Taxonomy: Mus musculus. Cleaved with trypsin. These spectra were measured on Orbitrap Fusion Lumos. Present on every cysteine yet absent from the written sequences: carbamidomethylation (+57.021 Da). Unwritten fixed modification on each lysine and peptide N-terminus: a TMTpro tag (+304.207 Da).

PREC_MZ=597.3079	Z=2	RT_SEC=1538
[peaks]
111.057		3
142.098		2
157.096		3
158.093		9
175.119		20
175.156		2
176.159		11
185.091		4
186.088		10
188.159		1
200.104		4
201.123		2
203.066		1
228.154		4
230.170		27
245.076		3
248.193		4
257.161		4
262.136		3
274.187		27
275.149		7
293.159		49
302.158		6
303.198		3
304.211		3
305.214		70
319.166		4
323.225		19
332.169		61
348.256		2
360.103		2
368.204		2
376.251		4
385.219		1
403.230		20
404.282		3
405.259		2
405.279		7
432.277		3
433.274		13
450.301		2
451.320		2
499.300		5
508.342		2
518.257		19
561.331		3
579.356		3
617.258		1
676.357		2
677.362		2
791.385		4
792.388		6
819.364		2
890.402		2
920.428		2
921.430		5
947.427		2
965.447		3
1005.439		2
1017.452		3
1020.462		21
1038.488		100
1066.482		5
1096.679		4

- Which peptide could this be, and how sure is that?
  - AGQDDEVR (almost certain, 99%)

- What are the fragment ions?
  175.119 y1; 274.187 y2; 403.230 y3; 518.257 y4; 376.251 b1; 433.274 b2; 561.331 b3; 676.357 b4; 791.385 b5; 920.428 b6; 158.093 y1-17; 257.161 y2-17; 385.219 y3-18; 348.256 a1; 405.279 a2; 360.103 int. DDE; 305.214 intact tag

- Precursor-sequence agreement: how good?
  The calculated value is m/z 597.3077, and the resulting error is +0.3 ppm.

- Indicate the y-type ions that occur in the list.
  y1, y2, y3 and y4.

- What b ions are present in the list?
  b1, b2, b3, b4, b5 and b6.